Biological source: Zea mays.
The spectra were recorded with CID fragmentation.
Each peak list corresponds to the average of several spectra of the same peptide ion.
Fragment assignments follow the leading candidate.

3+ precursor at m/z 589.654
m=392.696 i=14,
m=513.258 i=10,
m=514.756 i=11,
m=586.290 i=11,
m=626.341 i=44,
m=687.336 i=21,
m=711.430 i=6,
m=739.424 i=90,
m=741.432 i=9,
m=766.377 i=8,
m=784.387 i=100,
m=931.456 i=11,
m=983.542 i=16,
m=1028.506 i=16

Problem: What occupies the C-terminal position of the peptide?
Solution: That is arginine (R).

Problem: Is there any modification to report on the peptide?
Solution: No, none to report.

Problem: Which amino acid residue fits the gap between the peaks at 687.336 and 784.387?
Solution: Measured gap 97.051 versus residue mass 97.053: a match to proline (P).

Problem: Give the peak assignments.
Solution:
586.29 → y4
687.34 → y5
784.39 → y6
392.70 → y6(2+)
931.46 → y7
1028.51 → y8
514.76 → y8(2+)
513.26 → b5
626.34 → b6
739.42 → b7
983.54 → b9
766.38 → y6-H2O
711.43 → a7

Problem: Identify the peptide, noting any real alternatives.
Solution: KPDTALLPFPTYFTR (confident)